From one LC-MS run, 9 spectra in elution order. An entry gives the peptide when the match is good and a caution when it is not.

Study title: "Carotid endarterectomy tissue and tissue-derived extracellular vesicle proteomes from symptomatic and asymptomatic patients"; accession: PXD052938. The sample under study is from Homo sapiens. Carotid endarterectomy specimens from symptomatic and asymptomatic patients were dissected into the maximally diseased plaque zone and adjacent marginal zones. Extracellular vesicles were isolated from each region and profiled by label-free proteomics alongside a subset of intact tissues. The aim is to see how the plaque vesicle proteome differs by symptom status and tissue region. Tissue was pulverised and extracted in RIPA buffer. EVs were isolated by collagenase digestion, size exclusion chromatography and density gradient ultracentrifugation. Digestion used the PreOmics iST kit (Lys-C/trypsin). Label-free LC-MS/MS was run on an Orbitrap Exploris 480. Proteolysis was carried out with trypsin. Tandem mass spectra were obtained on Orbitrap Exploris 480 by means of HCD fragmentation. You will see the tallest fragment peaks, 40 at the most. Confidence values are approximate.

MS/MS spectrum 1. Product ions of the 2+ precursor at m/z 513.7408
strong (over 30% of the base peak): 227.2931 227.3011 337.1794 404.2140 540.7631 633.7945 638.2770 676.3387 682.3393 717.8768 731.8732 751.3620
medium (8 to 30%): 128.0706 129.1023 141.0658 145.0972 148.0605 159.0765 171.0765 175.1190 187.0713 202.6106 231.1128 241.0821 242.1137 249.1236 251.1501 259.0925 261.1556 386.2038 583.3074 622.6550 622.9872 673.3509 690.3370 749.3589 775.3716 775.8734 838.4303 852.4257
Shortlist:
1. LHEEEIQE 70%
2. none of these 30%
Fragment ions:
y1	148.0605
b2	251.1501
b5	638.2770
b6	751.3620
y2-NH3	259.0925

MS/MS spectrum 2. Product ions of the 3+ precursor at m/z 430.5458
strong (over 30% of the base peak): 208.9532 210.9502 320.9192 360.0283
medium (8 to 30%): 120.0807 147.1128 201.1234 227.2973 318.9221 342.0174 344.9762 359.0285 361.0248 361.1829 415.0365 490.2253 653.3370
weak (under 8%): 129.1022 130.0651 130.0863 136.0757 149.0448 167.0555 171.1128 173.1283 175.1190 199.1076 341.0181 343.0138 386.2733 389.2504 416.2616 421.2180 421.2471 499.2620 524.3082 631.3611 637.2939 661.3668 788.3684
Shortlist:
1. GLRGDPGFEGER 90%
Backbone bonds with an ion: 6 of 11
Protein match: Collagen alpha-1(VI) chain (COL6A1, P12109)
Residues whose order the peaks leave open: G1-L2, R3-D5, P6-G7, G10-E11
Fragment ions:
y1	175.1190
y3	361.1829
y4	490.2253
y5	637.2939
b2	171.1128
b5	499.2620
b7	653.3370
immonium F	120.0807

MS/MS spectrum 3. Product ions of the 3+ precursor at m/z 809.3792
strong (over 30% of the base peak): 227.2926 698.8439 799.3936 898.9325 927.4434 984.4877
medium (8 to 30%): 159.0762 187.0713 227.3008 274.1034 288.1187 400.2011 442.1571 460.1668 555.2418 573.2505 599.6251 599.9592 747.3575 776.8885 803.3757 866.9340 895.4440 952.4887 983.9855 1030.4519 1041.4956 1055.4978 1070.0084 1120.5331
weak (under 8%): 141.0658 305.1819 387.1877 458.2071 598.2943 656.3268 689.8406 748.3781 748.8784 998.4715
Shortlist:
1. GETGDLGPM[+15.9949]GVP[+15.9949]GRDGVPGGPGETGK 25%
2. GETGDLGP[+15.9949]MGVP[+15.9949]GRDGVPGGPGETGK 15%
3. none of these 60%
Fragment ions (first sequence):
y3	305.1819
y9	799.3936
y9^2+	400.2011
y15^2+	698.8439
y16^2+	748.3781
y17^2+	776.8885
y19^2+	898.9325
y20^2+	927.4434
y21^2+	983.9855
y22^2+	1041.4956
y23^2+	1070.0084
y24^2+	1120.5331
y24^3+	747.3575
b2	187.0713
b3	288.1187
b5	460.1668
b6	573.2505
b11	1030.4519
y15-H2O^2+	689.8406
y19-CH4SO^2+	866.9340
y20-CH4SO^2+	895.4440
b5-H2O	442.1571
b6-H2O	555.2418
a2	159.0762
prec-H2O^3+	803.3757
int. TGD	274.1034
int. TGDL	387.1877
int. P[+15.9949]GRDGV	598.2943
y16^2+ 13C	748.8784
y21^2+ 13C	984.4877

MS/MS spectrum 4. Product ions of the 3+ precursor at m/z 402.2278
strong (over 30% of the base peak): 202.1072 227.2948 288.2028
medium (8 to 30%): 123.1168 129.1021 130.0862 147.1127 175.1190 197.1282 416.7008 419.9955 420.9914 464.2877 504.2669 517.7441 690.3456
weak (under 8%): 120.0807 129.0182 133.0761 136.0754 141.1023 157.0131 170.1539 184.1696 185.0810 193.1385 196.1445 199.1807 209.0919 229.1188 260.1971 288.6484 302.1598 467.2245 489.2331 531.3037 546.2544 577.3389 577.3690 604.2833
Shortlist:
1. QLDQHLD[-18.0106]LLK 20%
2. QLD[-18.0106]QHLDLLK 15%
3. none of these 65%
Fragment ions (first sequence):
y1	147.1127
y2	260.1971
b7^2+	416.7008
y1-H2O	129.1021
y1-NH3	130.0862
b4-H2O	467.2245
b5-H2O	604.2833

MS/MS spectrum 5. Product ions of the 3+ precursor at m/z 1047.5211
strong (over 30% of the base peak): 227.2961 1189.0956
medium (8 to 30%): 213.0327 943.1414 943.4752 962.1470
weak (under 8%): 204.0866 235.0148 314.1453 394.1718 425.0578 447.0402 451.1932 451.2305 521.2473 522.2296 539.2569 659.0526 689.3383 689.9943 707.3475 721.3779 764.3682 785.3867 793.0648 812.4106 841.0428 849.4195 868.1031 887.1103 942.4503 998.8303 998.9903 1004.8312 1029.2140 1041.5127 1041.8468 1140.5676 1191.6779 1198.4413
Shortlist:
1. GAQGPAGPAGPP[+15.9949]GLIGEQGISGPRGSGGAAGAP[+15.9949]GER 35%
2. none of these 65%
Fragment ions:
y18^2+	785.3867
y19^2+	849.4195
y21^2+	942.4503
y22^2+	998.9903
y25^2+	1140.5676
y26^2+	1189.0956
y33^3+	962.1470
y34^3+	1004.8312
b4	314.1453
b7	539.2569
b9	707.3475
b10	764.3682
b5-NH3	394.1718
b7-H2O	521.2473
b7-NH3	522.2296
b9-H2O	689.3383
prec-H2O^3+	1041.5127
prec-NH3^3+	1041.8468
int. PAGPAG	451.2305

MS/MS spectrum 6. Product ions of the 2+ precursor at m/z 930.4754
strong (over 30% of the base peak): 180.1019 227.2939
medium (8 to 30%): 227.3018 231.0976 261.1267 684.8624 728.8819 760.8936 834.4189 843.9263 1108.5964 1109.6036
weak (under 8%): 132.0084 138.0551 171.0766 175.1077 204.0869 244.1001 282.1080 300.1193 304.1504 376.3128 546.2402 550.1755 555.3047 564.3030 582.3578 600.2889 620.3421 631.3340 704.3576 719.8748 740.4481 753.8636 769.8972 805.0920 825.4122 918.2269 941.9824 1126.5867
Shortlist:
1. LM[+15.9949]PLLRQEELESTEVG 90%
Backbone bonds with an ion: 7 of 15
Protein match: EH domain-containing protein 2 (EHD2, Q9NZN4)
Residues whose order the peaks leave open: L1-M2, P3-R6, Q7-E9, S12-T13, V15-G16
Fragment ions:
y2	175.1077
y3	304.1504
b2	261.1267
b6	740.4481
b9	1126.5867
b10^2+	620.3421
b11^2+	684.8624
b13-H2O^2+	769.8972
b14-H2O^2+	834.4189

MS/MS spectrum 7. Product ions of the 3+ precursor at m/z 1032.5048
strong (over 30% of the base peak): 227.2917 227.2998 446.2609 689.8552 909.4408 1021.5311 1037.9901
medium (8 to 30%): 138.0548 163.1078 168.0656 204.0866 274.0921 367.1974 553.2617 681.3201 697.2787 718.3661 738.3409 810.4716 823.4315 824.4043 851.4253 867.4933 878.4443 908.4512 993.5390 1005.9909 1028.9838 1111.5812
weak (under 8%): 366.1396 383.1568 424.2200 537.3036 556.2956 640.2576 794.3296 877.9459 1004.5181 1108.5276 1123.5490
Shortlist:
1. GIP[+15.9949]GPVGEQGLP[+15.9949]GSP[+15.9949]GPDGPP[+15.9949]GPM[+15.9949]GP[+15.9949]P[+15.9949]GLPGLK 20%
2. GIP[+15.9949]GPVGEQGLP[+15.9949]GSP[+15.9949]GPDGP[+15.9949]PGPM[+15.9949]GPP[+15.9949]GLP[+15.9949]GLK 20%
3. none of these 60%
Fragment ions (first sequence):
y8	810.4716
y9	867.4933
y11	1111.5812
y11^2+	556.2956
y14^2+	689.8552
y15^2+	718.3661
y17^2+	824.4043
y19^2+	909.4408
y22^2+	1037.9901
b6	537.3036
b9	851.4253
b10	908.4512
b11	1021.5311
y22-CH4SO^2+	1005.9909
y22-H2O^2+	1028.9838
a9	823.4315
a11	993.5390
int. P[+15.9949]GPV	367.1974
int. P[+15.9949]GPD	383.1568
int. P[+15.9949]GPVG	424.2200
int. P[+15.9949]GPVGE	553.2617

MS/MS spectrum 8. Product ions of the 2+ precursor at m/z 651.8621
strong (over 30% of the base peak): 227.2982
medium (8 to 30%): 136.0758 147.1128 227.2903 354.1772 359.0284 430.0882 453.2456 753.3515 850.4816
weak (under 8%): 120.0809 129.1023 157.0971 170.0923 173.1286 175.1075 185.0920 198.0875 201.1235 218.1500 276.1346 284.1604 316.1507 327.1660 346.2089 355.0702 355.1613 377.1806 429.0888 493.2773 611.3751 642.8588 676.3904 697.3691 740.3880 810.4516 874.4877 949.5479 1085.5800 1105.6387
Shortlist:
1. QS[-18.0106]GVVPFIFQAK 85%
2. none of these 15%
Backbone bonds with an ion: 8 of 11
Protein match: Collagen alpha-3(VI) chain (COL6A3, P12111)
Residues whose order the peaks leave open: Q1-S2, G3-V4, P6-F7
Fragment ions:
y1	147.1128
y2	218.1500
y3	346.2089
y4	493.2773
y7	850.4816
y8	949.5479
y10	1105.6387
b2	198.0875
b4	354.1772
b5	453.2456
b7	697.3691
b8	810.4516
b10	1085.5800
y1-H2O	129.1023
y2-NH3	201.1235
a2	170.0923
prec-H2O^2+	642.8588
immonium F	120.0809

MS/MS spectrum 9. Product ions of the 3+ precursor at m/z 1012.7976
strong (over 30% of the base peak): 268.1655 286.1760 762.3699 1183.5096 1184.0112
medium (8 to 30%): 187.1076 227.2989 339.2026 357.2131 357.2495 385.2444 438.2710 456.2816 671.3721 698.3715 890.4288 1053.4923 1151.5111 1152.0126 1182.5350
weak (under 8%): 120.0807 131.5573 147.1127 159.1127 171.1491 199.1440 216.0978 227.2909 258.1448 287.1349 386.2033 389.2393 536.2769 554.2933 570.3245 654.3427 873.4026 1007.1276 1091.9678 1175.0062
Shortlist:
1. VSVVANTPSGPVEAFDFDEYQPEM[+15.9949]LEK with a sodium ion in place of a proton (+21.982 Da) (unlocalised) 85%
2. none of these 15%
Protein match: Collagen alpha-3(VI) chain (COL6A3, P12111)
Fragment ions:
y1	147.1127
y3	389.2393
y4	536.2769
y6	762.3699
y7	890.4288
y8	1053.4923
y9	1182.5350
y20^2+	1183.5096
b2	187.1076
b3	286.1760
b4	385.2444
b5	456.2816
b6	570.3245
b7	671.3721
y2-H2O	258.1448
y6-CH4SO	698.3715
y7-NH3	873.4026
y20-CH4SO^2+	1151.5111
y20-NH3^2+	1175.0062
b3-H2O	268.1655
b5-H2O	438.2710
b7-NH3	654.3427
a2	159.1127
a4	357.2495
prec-NH3^3+	1007.1276
int. VV-CO	171.1491
int. VV	199.1440
int. NT	216.0978
int. ANT	287.1349
int. SVVA	357.2131
int. VANT	386.2033
immonium F	120.0807
y20-CH4SO^2+ 13C	1152.0126
y20^2+ 13C	1184.0112